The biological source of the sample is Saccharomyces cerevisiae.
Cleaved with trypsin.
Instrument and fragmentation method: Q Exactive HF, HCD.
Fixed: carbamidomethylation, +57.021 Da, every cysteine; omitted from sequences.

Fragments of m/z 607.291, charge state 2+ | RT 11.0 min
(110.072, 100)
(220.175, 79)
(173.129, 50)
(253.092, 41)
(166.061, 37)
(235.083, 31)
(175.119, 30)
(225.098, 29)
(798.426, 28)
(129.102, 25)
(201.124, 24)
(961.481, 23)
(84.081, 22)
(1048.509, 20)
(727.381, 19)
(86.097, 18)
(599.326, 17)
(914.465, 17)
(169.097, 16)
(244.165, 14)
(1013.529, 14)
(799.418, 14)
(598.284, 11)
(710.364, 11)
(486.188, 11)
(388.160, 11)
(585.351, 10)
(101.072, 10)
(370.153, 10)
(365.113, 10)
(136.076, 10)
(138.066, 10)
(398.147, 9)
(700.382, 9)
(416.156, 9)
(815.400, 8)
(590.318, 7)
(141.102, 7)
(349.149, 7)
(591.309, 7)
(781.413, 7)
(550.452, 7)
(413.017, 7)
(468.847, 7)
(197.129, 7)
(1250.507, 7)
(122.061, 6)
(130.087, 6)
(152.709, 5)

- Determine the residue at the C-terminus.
  Arginine [R].

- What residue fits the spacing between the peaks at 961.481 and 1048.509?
  Gap: 87.028 | Match: serine (S) | Residue mass: 87.032

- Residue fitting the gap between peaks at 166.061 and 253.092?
  They sit 87.031 apart, and that matches serine (S) (residue mass 87.032).

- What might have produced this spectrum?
  [Formyl]-HSYAQSSHIR - 85%

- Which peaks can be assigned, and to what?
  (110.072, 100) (imm(H))
(220.175, 79) (?)
(173.129, 50) (?)
(253.092, 41) (b2)
(166.061, 37) (b1)
(235.083, 31) (b2-H2O)
(175.119, 30) (y1)
(225.098, 29) (a2)
(798.426, 28) (y7)
(129.102, 25) (?)
(201.124, 24) (?)
(961.481, 23) (y8)
(84.081, 22) (?)
(1048.509, 20) (y9)
(727.381, 19) (y6)
(86.097, 18) (imm(L/I))
(599.326, 17) (y5)
(914.465, 17) (?)
(169.097, 16) (?)
(244.165, 14) (?)
(1013.529, 14) (?)
(799.418, 14) (?)
(598.284, 11) (precursor-H2O 2+)
(710.364, 11) (y6-NH3)
(486.188, 11) (?)
(388.160, 11) (a3)
(585.351, 10) (?)
(101.072, 10) (imm(Q))
(370.153, 10) (?)
(365.113, 10) (?)
(136.076, 10) (imm(Y))
(138.066, 10) (a1)
(398.147, 9) (b3-H2O)
(700.382, 9) (?)
(416.156, 9) (b3)
(815.400, 8) (?)
(590.318, 7) (?)
(141.102, 7) (?)
(349.149, 7) (?)
(591.309, 7) (?)
(781.413, 7) (?)
(550.452, 7) (?)
(413.017, 7) (?)
(468.847, 7) (?)
(197.129, 7) (?)
(1250.507, 7) (?)
(122.061, 6) (?)
(130.087, 6) (?)
(152.709, 5) (?)

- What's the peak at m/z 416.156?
  The peak at m/z 416.156 is the ion b3, which here means the first 3 residues (HSY), charge 1+.

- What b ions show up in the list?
  b1, b2 and b3.

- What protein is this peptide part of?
  Small ribosomal subunit protein eS1B (RPS1B, P23248), residues 153 to 162; number of other genes with the same peptide: 1.